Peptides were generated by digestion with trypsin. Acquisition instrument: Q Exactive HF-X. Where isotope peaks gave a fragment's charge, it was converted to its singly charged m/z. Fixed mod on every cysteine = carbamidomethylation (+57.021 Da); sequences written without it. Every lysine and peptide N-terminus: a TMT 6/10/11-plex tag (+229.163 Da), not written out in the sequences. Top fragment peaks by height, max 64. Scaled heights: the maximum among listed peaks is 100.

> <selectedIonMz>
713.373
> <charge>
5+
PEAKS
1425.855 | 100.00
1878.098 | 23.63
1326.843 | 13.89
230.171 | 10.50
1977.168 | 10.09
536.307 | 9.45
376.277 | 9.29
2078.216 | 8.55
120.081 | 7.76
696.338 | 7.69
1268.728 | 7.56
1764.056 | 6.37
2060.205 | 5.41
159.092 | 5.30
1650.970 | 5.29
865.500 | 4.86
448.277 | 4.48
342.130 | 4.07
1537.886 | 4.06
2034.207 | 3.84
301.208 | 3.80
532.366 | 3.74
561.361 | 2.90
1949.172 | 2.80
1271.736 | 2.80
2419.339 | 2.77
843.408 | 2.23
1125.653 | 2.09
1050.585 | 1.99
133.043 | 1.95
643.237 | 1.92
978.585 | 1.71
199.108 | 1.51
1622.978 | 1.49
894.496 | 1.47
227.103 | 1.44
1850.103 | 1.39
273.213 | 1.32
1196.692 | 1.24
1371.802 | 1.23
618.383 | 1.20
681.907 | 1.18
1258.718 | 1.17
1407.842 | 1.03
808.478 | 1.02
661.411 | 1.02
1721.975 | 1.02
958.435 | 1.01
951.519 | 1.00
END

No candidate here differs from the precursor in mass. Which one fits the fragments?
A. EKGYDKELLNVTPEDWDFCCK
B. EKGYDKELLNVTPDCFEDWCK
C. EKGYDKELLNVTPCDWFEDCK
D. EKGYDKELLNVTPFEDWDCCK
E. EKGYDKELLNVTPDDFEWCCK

Candidate A: EKGYDKELLNVTPEDWDFCCK. How many b and y ions match? 12 for A, 8 for B, 8 for C, 9 for D and 10 for E.

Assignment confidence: firm
Assigned peaks:
mz,ion
376.277,y1
536.307,y2
696.338,y3
843.408,y4
958.435,y5
1537.886,b7
1650.970,b8
1764.056,b9
1878.098,b10
1977.168,b11
2078.216,b12
2419.339,b15
2060.205,b12-H2O
1622.978,a8
1850.103,a10
1949.172,a11
342.130,internal PED
643.237,internal PEDWD
120.081,imm(F)
133.043,imm(C(cam))
159.092,imm(W)
230.171,cleaved tag